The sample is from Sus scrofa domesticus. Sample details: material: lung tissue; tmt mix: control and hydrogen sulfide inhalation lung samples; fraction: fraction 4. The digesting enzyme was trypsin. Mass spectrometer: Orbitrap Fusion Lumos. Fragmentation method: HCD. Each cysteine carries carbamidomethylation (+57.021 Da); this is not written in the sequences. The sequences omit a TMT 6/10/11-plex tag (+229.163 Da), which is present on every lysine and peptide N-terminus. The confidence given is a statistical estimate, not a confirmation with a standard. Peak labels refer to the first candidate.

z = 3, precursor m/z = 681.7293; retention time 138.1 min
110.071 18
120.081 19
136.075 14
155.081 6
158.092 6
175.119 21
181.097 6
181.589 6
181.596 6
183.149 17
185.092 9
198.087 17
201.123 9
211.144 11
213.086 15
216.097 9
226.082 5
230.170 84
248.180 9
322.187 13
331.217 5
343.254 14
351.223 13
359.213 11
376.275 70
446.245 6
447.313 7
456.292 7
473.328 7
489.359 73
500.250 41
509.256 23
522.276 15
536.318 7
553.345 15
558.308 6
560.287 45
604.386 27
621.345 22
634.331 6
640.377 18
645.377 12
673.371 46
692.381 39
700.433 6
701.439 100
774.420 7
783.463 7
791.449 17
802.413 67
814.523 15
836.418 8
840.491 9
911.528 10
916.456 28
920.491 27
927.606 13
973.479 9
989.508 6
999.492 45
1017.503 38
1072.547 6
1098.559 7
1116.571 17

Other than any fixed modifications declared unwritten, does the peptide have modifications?
No, none.

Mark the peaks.
y4 = 701.439; intact tag = 230.170; y2 = 489.359; y1 = 376.275; b5 = 802.413; b4 = 673.371; b3 = 560.287; b7-18 = 999.492; b7 = 1017.503; b6 = 916.456; y3 = 604.386; internal IP-28 = 183.149; b8 = 1116.571; internal NT-18 = 198.087; y5 = 814.523; internal PD = 213.086; y4^2 = 351.223; y6 = 927.606; a4 = 645.377; internal IP = 211.144; internal TV = 201.123; internal NT = 216.097; internal PD-28 = 185.092; a5 = 774.420; b8-18 = 1098.559; b2 = 446.245; a7 = 989.508

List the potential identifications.
SENLENTVIIPDIK 99%
Probably mixed in: EYVAVEPLATVSPPLAR/3 at m/z 681.06, with y1 = 175.119; y4 = 456.292; b2 = 522.276; y5 = 553.345; b3 = 621.345; y6 = 640.377; b4 = 692.381; b5 = 791.449; y8 = 840.491; y9 = 911.528; b6 = 920.491